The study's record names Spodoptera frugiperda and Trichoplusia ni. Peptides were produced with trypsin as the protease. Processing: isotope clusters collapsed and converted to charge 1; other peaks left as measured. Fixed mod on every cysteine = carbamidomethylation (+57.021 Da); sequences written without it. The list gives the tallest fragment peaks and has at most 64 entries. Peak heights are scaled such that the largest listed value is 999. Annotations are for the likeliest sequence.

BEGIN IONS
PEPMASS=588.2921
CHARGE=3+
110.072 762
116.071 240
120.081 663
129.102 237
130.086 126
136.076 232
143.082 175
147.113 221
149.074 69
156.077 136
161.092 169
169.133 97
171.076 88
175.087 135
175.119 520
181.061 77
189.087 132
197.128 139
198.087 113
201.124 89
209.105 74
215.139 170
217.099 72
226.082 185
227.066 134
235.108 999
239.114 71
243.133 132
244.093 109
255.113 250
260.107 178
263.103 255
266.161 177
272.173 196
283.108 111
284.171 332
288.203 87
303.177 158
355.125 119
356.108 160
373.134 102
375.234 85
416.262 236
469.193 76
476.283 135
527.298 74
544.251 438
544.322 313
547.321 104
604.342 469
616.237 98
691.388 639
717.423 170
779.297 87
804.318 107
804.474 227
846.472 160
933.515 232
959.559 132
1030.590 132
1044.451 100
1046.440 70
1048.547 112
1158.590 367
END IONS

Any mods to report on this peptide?
No, none to report.

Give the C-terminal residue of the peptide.
Arginine, i.e. R.

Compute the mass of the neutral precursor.
From (m/z − 1.00728) × 3 we get 1761.854 Da.

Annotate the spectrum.
175.119 y1, 375.234 y3, 476.283 y4, 547.321 y5, 604.342 y6, 717.423 y7, 846.472 y8, 959.559 y9, 1030.590 y10, 189.087 b2, 804.318 b7, 1046.440 b9, 171.076 b2-H2O, 161.092 a2, 110.072 imm H, 136.076 imm Y

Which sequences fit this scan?
STDYEHAIELGATTVR
Match confidence: 0.99